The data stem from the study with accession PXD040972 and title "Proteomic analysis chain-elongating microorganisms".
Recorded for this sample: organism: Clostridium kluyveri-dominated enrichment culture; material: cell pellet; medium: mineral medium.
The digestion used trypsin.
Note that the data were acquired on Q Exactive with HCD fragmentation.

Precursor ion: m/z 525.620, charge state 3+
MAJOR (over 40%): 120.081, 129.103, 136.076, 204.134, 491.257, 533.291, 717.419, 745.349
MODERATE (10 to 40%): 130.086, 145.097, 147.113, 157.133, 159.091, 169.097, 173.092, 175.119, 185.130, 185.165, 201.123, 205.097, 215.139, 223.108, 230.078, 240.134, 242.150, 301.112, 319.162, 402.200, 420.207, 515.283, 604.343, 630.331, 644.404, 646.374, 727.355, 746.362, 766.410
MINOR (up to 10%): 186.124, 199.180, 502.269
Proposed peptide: KEMLQDIAILTDGK
Posterior probability: 0.99
Could also be: none
PTMs: none
Molecular formula: C68H119N17O23S
Calculated monoisotopic mass: 1573.8385 Da
Explained intensity: 54%
Measured neutral mass: 1573.838 Da
Annotated peaks:
129.103 → y1-H2O+
130.086 → y1-NH3+
147.113 → y1+
157.133 → int IA-CO
185.130 → int IA
186.124 → y2-H2O+
204.134 → y2+
215.139 → int LT
240.134 → b2-H2O+
242.150 → int LQ
319.162 → y3+
402.200 → y4-H2O+
420.207 → y4+
502.269 → b4+
515.283 → y5-H2O+
533.291 → y5+
630.331 → b5+
646.374 → y6+
717.419 → y7+
727.355 → b6-H2O+
745.349 → b6+